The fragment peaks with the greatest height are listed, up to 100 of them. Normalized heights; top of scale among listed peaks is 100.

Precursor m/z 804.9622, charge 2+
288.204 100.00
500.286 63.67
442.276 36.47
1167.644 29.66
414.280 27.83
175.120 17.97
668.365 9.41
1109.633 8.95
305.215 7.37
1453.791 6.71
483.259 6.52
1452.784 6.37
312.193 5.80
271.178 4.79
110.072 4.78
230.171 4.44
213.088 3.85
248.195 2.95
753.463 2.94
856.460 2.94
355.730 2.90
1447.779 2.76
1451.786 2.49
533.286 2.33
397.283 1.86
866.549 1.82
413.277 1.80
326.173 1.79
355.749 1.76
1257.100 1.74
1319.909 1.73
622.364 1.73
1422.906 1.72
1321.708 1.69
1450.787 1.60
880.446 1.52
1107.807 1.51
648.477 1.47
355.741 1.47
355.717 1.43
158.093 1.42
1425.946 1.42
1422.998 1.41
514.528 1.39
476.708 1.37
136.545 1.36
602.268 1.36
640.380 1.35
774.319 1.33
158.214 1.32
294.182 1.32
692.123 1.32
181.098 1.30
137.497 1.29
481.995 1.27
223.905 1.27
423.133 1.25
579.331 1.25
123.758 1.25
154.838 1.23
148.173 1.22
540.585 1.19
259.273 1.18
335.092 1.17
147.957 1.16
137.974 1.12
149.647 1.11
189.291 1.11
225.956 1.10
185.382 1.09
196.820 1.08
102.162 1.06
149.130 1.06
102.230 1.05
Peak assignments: y1 +R at 175.120; y2 +L at 288.204; y4 +PD at 500.286; y7 +LQD at 856.460; y10 +PTL at 1167.644; b1 +[TMTpro]-H at 442.276; b3 +PT at 640.380; b4 +L at 753.463; b5 +L at 866.549; b7 +QD at 1109.633; b9 +PD at 1321.708; y1-NH3 at 158.093; y2-NH3 at 271.178; y4-NH3 at 483.259; b3-H2O at 622.364; a1 at 414.280; internal DP at 213.088; internal PTL-H2O at 294.182; internal PTL at 312.193; internal PDL at 326.173; internal PTLLQD at 668.365; H immonium at 110.072; whole tag at 305.215
Candidate peptides: {"[TMTpro]-HPTLLQDPDLR": "confident, 99%"}
Molecular formula: C65[13C]7H118N18[15N]2O21 | Error: +8.9 ppm | Source protein: Sorting nexin-2 (Snx2, Q9CWK8) | Protein's organism: Mus musculus | Measured neutral mass: 1607.910 Da | Order not shown by the fragments: P2-T3, Q6-D7, P8-D9

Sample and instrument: The sample under study is from Mus musculus. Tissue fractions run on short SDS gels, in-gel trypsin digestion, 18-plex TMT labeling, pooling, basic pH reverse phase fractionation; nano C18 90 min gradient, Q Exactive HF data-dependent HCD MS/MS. Conditions of this sample: run type: fraction series; material: white adipose tissue; fraction: basic pH reverse phase fraction 26. Digestion protease: trypsin. MS/MS on Q Exactive HF, fragmentation by HCD.